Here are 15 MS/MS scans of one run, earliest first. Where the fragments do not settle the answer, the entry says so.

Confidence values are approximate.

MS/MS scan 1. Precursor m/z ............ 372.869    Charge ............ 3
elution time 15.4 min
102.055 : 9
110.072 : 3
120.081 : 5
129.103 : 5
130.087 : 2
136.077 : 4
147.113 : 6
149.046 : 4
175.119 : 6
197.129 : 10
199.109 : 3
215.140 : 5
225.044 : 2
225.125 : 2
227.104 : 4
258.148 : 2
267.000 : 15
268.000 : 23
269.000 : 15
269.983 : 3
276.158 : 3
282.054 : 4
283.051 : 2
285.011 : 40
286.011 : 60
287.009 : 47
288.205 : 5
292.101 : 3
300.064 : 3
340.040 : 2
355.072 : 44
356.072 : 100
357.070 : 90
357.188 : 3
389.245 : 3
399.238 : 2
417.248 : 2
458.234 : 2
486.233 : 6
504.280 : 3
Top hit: REAEIELEK
Conf.: 90%
Bonds covered: 5 of 8
Fragment assignments: 102.055 -> imm E | 129.103 -> y1-H2O+ | 130.087 -> y1-NH3+ | 147.113 -> y1+ | 258.148 -> y2-H2O+ | 276.158 -> y2+ | 357.188 -> b3+ | 389.245 -> y3+ | 458.234 -> a4+ | 486.233 -> b4+

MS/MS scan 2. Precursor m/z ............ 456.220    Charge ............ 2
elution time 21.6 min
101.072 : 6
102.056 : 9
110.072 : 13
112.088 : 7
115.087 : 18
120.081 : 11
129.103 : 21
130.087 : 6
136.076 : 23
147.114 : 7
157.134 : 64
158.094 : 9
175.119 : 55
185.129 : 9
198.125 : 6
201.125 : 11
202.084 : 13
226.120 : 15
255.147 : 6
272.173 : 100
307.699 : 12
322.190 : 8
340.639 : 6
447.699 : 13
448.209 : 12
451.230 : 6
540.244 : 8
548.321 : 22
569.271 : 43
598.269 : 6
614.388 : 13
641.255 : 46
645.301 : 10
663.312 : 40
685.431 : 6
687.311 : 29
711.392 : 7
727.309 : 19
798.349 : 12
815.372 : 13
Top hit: AIEM(+15.99)EFR
Conf.: 99%
Bonds covered: 5 of 6
Fragment assignments: 102.056 -> imm E | 112.088 -> imm R-NH3 | 120.081 -> imm F | 157.134 -> a2+ | 158.094 -> y1-NH3+ | 175.119 -> y1+ | 185.129 -> b2+ | 322.190 -> y2+ | 451.230 -> y3+ | 598.269 -> y4+ | 663.312 -> y5-CH4SO+ | 727.309 -> y5+

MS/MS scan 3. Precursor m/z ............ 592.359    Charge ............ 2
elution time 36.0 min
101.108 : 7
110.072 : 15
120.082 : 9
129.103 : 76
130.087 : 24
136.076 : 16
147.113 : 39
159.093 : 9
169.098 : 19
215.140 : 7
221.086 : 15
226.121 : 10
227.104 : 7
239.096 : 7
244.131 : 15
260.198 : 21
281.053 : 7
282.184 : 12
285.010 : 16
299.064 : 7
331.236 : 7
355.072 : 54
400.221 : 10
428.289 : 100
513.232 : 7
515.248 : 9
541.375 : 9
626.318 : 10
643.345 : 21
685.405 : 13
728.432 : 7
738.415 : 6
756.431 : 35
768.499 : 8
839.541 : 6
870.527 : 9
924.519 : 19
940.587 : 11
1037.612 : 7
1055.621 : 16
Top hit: KDTANLIPALK
Conf.: 99%
Bonds covered: 9 of 10
Fragment assignments: 101.108 -> a1+ | 129.103 -> y1-H2O+ | 130.087 -> y1-NH3+ | 147.113 -> y1+ | 169.098 -> int PA | 226.121 -> b2-H2O+ | 227.104 -> b2-NH3+ | 244.131 -> b2+ | 260.198 -> y2+ | 282.184 -> int IPA | 331.236 -> y3+ | 400.221 -> int TANL | 428.289 -> y4+ | 513.232 -> b5-NH3+ | 541.375 -> y5+ | 626.318 -> b6-NH3+ | 643.345 -> b6+ | 728.432 -> a7+ | 738.415 -> b7-H2O+ | 756.431 -> b7+ | 768.499 -> y7+ | 839.541 -> y8+ | 924.519 -> b9+ | 940.587 -> y9+ | 1037.612 -> b10+ | 1055.621 -> y10+

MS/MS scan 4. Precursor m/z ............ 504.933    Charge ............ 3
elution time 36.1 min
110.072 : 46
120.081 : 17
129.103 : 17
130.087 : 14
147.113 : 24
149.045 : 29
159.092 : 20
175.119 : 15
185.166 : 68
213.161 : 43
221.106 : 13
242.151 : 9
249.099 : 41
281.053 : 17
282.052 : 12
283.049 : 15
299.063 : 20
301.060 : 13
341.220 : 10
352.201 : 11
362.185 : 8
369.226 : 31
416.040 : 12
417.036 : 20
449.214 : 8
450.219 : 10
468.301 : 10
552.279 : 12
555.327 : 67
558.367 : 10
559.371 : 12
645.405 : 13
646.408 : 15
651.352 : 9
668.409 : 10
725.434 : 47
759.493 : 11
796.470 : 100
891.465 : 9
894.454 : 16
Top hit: HFSIHSGMGSALLR
Conf.: 60%
Fragment assignments: 110.072 -> imm H | 120.081 -> imm F | 175.119 -> y1+ | 449.214 -> b8++ | 891.465 -> y9+
Likely also present: VLAGISVPPR [z=2] - 213.161 -> b2+ | 341.220 -> b4+ | 369.226 -> y3+ | 555.327 -> y5+ | 668.409 -> y6+ | 725.434 -> y7+ | 796.470 -> y8+

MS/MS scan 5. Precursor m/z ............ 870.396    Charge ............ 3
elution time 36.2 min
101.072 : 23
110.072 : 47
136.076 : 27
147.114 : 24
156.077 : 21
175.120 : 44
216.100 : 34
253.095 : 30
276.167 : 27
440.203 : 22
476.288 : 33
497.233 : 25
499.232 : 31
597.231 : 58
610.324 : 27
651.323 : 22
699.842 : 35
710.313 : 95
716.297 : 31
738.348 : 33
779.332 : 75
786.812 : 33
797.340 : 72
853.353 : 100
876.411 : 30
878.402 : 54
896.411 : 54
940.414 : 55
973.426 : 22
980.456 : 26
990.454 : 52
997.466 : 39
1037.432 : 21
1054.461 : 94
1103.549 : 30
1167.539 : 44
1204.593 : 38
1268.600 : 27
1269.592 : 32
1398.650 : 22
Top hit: HDEGSAISVTSQETLNSDM(+15.99)DSLTR
Conf.: 99%
Bonds covered: 14 of 23
Fragment assignments: 101.072 -> imm Q | 110.072 -> imm H | 175.120 -> y1+ | 216.100 -> int SQ | 253.095 -> b2+ | 276.167 -> y2+ | 476.288 -> y4+ | 499.232 -> b10++ | 597.231 -> b6+ | 710.313 -> b7+ | 738.348 -> y6+ | 779.332 -> b8-H2O+ | 797.340 -> b8+ | 876.411 -> y8-CH4SO+ | 878.402 -> b9-H2O+ | 896.411 -> b9+ | 940.414 -> y8+ | 990.454 -> y9-CH4SO+ | 997.466 -> b10+ | 1037.432 -> y9-NH3+ | 1054.461 -> y9+ | 1167.539 -> y10+ | 1204.593 -> y11-CH4SO+ | 1268.600 -> y11+

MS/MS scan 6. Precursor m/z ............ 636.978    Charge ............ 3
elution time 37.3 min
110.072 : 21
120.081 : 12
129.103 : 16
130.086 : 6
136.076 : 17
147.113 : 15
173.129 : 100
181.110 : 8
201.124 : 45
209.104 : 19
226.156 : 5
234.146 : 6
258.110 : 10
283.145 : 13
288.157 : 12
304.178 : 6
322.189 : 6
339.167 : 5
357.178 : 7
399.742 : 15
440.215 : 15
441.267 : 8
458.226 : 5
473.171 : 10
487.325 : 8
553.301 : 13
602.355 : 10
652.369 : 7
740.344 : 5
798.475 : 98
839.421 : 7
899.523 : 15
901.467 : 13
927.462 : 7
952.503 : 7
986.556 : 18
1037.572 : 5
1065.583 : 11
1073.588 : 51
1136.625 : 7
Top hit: FYPEMDPKPDSNVEIK
Conf.: 60%
Fragment assignments: 120.081 -> imm F | 129.103 -> y1-H2O+ | 130.086 -> y1-NH3+ | 136.076 -> imm Y | 147.113 -> y1+ | 283.145 -> a2+ | 602.355 -> y5+ | 901.467 -> y8+
Likely also present: HALIVYDDLSK [z=2] - 209.104 -> b2+ | 234.146 -> y2+ | 322.189 -> b3+ | 740.344 -> y6+ | 927.462 -> b8+ | 952.503 -> y8+ | 1065.583 -> y9+ | 1136.625 -> y10+

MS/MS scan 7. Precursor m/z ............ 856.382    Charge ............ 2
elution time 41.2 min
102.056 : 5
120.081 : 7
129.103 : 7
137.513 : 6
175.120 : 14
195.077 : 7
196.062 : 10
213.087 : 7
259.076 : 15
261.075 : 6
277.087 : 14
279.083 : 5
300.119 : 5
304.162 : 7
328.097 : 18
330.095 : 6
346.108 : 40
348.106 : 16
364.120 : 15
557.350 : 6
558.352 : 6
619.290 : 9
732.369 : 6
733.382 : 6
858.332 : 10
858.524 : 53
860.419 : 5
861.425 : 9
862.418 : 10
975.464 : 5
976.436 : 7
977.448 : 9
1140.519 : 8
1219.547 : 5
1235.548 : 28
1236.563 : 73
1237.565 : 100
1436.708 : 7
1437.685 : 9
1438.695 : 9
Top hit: EM(+15.99)SLPYDEALENER
Conf.: 90%
Bonds covered: 6 of 13
Fragment assignments: 102.056 -> a1+ | 175.120 -> y1+ | 213.087 -> b2-CH4SO+ | 259.076 -> b2-H2O+ | 277.087 -> b2+ | 300.119 -> b3-CH4SO+ | 304.162 -> y2+ | 346.108 -> b3-H2O+ | 364.120 -> b3+ | 860.419 -> y7+ | 1235.548 -> y10+

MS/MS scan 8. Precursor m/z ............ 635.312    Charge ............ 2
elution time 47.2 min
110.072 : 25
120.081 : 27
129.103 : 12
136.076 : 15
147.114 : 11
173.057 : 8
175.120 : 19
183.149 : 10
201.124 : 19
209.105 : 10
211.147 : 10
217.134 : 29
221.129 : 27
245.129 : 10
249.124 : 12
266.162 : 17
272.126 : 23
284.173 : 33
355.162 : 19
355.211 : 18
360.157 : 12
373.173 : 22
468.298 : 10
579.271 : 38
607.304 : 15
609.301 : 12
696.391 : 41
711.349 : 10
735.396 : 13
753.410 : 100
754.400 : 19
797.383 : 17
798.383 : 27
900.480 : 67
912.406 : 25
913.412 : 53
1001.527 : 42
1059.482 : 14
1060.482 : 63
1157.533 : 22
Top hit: IPFDSTFATDR
Conf.: 90%
Bonds covered: 5 of 10
Fragment assignments: 120.081 -> imm F | 175.120 -> y1+ | 183.149 -> a2+ | 211.147 -> b2+ | 609.301 -> y5+ | 797.383 -> y7+ | 912.406 -> y8+ | 1059.482 -> y9+

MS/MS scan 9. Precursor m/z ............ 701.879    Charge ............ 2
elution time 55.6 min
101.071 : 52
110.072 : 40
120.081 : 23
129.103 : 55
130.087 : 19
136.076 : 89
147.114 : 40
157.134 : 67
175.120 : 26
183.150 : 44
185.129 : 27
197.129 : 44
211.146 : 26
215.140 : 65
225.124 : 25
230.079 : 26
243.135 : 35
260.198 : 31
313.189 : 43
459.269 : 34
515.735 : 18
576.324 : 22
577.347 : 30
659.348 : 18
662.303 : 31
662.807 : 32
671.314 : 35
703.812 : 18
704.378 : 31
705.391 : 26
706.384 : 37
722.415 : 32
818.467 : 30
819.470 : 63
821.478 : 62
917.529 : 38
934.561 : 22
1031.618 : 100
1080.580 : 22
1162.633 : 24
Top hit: ELDNILESTQLK
Conf.: 99%
Bonds covered: 4 of 11
Fragment assignments: 101.071 -> imm Q | 129.103 -> y1-H2O+ | 130.087 -> y1-NH3+ | 147.114 -> y1+ | 215.140 -> a2+ | 225.124 -> b2-H2O+ | 243.135 -> b2+ | 260.198 -> y2+ | 818.467 -> y7+

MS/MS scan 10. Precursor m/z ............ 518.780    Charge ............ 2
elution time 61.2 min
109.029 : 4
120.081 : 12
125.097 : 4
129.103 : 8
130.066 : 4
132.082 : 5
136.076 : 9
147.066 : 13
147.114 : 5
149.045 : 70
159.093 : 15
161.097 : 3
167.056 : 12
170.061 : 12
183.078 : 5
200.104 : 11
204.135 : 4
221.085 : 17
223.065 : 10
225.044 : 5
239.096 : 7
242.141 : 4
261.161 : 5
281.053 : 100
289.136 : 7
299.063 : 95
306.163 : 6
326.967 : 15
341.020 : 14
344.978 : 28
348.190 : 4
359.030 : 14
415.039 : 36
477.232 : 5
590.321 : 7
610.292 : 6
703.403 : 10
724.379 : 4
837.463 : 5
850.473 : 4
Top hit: WFLLENSK
Conf.: 90%
Bonds covered: 6 of 7
Fragment assignments: 120.081 -> imm F | 129.103 -> y1-H2O+ | 147.114 -> y1+ | 159.093 -> imm W | 306.163 -> a2+ | 348.190 -> y3+ | 477.232 -> y4+ | 590.321 -> y5+ | 703.403 -> y6+ | 850.473 -> y7+

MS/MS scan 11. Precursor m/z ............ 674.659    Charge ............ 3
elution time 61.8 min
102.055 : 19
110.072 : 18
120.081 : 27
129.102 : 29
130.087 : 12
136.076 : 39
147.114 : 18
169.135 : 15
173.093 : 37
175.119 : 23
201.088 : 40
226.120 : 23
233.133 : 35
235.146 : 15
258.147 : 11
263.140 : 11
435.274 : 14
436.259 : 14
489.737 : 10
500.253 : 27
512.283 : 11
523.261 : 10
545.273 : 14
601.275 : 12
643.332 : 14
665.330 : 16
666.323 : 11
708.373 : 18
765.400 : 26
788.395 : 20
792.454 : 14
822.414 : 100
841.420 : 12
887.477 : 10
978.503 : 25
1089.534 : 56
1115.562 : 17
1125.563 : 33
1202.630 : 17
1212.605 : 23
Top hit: AEVYESEVNNVFEHLDK
Conf.: 90%
Bonds covered: 6 of 16
Fragment assignments: 102.055 -> imm E | 110.072 -> imm H | 120.081 -> imm F | 129.102 -> y1-H2O+ | 130.087 -> y1-NH3+ | 136.076 -> imm Y | 147.114 -> y1+ | 173.093 -> a2+ | 201.088 -> b2+ | 512.283 -> y4+ | 788.395 -> y6+ | 887.477 -> y7+ | 1115.562 -> y9+

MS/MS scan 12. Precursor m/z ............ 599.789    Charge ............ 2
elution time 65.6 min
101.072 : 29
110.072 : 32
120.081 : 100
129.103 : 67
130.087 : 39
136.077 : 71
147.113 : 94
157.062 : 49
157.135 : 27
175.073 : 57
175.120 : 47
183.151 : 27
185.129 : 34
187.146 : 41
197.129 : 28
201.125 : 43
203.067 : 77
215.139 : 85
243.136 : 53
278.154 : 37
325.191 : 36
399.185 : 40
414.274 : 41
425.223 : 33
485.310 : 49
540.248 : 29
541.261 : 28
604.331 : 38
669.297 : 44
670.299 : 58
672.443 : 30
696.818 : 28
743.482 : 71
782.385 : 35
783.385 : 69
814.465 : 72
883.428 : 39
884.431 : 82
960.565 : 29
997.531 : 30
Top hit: SDLTIEDFMK
Conf.: 99%
Bonds covered: 8 of 9
Fragment assignments: 120.081 -> imm F | 129.103 -> y1-H2O+ | 130.087 -> y1-NH3+ | 147.113 -> y1+ | 175.073 -> a2+ | 203.067 -> b2+ | 278.154 -> y2+ | 399.185 -> b4-H2O+ | 425.223 -> y3+ | 540.248 -> y4+ | 669.297 -> y5+ | 782.385 -> y6+ | 883.428 -> y7+

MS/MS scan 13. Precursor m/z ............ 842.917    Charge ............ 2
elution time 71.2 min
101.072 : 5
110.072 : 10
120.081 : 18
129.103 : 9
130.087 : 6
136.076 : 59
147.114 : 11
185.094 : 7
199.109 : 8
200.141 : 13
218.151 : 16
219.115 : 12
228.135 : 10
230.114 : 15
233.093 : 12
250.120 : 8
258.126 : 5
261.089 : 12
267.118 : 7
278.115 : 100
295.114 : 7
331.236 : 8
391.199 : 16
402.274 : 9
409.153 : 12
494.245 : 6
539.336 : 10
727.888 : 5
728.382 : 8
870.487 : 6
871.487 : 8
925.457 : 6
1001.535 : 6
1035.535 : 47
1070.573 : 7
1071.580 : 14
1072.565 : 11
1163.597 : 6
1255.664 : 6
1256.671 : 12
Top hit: YMNLQPFGTDVMLR
Conf.: 90%
Bonds covered: 4 of 13
Fragment assignments: 101.072 -> imm Q | 120.081 -> imm F | 136.076 -> imm Y | 267.118 -> a2+ | 295.114 -> b2+ | 409.153 -> b3+ | 1035.535 -> y9+ | 1163.597 -> y10+
Likely also present: YNIFATTSGGGPTGQAESIMHAIAK [z=3] - 147.114 -> y1+ | 218.151 -> y2+ | 278.115 -> b2+ | 331.236 -> y3+ | 391.199 -> b3+ | 402.274 -> y4+ | 870.487 -> y8+ | 1070.573 -> y10+

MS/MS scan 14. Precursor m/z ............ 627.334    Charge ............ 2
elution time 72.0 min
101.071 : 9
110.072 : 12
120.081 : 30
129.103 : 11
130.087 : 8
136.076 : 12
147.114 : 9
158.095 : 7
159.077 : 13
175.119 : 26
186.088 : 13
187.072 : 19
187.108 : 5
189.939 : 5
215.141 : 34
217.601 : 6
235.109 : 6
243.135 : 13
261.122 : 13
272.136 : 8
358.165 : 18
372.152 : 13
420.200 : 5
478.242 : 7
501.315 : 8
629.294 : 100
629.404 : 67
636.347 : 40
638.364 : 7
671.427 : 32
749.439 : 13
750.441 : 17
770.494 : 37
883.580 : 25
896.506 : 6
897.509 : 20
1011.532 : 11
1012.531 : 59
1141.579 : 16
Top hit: IEDFISFINR
Conf.: 99%
Bonds covered: 5 of 9
Fragment assignments: 120.081 -> imm F | 158.095 -> y1-NH3+ | 175.119 -> y1+ | 215.141 -> a2+ | 243.135 -> b2+ | 272.136 -> y2-NH3+ | 358.165 -> b3+ | 636.347 -> y5+ | 749.439 -> y6+ | 896.506 -> y7+ | 1011.532 -> y8+

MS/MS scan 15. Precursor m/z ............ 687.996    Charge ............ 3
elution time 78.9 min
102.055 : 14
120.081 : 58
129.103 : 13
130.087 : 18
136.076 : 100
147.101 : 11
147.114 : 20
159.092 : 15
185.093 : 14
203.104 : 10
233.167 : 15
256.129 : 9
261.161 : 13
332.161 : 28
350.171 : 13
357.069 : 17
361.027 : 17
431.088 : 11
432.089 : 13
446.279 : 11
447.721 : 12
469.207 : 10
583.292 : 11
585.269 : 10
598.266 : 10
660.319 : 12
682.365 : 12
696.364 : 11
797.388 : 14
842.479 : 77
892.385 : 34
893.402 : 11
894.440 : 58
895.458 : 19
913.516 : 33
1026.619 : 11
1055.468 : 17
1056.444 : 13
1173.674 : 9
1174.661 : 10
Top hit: ETHTFFEYLPDLQMYK
Conf.: 90%
Bonds covered: 7 of 15
Fragment assignments: 102.055 -> a1+ | 120.081 -> imm F | 129.103 -> y1-H2O+ | 130.087 -> y1-NH3+ | 136.076 -> imm Y | 147.114 -> y1+ | 203.104 -> a2+ | 447.721 -> y7++ | 469.207 -> b4+ | 585.269 -> int PDLQM | 598.266 -> b5-H2O+ | 682.365 -> y5+ | 797.388 -> y6+ | 892.385 -> b7+ | 894.440 -> y7+ | 1055.468 -> b8+

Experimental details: Taxonomy: Saccharomyces cerevisiae. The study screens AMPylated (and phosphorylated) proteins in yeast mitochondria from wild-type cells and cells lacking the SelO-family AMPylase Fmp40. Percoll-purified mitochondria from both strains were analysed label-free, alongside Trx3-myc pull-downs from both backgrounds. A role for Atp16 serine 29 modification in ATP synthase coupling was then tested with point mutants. Conditions of this sample: material: mitochondria; genotype: fmp40 deletion; method: Orbitrap Exploris 480, DDA positive mode. Protease used: trypsin. MS2 fragmentation method: HCD.